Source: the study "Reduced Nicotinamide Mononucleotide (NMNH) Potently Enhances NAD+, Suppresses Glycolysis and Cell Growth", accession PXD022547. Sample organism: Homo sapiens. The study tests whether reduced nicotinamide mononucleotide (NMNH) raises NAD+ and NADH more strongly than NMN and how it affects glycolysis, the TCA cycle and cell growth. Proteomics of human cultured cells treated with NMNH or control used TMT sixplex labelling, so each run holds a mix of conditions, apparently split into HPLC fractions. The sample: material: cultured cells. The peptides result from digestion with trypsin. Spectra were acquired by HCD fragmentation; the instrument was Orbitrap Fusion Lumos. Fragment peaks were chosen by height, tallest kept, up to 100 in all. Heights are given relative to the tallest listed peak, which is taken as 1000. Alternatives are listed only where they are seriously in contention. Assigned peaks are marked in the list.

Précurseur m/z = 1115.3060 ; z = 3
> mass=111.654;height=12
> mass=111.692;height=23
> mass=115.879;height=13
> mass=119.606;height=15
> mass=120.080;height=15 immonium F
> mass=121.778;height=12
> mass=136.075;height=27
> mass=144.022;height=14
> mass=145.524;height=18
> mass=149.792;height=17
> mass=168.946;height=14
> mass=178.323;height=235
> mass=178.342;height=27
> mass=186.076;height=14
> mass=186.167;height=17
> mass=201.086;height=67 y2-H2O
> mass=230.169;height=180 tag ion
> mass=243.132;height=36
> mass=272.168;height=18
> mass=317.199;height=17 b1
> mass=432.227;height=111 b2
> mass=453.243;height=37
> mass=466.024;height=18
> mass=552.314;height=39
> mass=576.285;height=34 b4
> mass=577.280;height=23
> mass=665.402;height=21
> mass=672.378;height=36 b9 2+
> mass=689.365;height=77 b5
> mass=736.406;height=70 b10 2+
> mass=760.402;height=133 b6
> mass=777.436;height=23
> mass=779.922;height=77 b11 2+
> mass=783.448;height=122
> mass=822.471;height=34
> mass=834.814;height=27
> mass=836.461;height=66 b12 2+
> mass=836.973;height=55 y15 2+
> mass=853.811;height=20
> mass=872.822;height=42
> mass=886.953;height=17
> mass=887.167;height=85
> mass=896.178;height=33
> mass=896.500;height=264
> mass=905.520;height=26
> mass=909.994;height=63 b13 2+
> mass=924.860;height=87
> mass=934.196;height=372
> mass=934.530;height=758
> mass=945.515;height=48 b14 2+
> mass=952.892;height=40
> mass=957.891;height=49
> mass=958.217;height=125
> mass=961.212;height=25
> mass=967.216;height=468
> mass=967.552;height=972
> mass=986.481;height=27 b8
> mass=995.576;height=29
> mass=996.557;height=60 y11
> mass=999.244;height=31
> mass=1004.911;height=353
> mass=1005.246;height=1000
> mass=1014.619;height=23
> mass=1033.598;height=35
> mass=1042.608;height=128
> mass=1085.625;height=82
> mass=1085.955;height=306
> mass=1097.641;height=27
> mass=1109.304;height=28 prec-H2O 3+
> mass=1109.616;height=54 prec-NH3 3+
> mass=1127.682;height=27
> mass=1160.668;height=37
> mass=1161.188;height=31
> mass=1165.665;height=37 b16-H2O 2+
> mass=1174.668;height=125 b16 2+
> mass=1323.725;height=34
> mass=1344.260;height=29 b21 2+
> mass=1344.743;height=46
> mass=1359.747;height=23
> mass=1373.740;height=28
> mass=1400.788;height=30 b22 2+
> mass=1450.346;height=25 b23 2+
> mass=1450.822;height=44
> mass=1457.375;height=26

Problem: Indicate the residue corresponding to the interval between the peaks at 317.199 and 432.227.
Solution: The gap amounts to 115.028; the matching residue is aspartate (D) at residue mass 115.027.

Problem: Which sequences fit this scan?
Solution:
1) [+229.1629]-SDGSLAPEK[+229.1629]QSLFATK[+229.1629]PGGGALVLLEA [0.99]

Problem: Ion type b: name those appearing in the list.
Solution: b1, b2, b4, b5, b6, b8, b9, b10, b11, b12, b13, b14, b16, b21, b22 and b23.

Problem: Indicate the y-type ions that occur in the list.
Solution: y11 and y15.

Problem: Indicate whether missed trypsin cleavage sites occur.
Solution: The count is 1, after K9.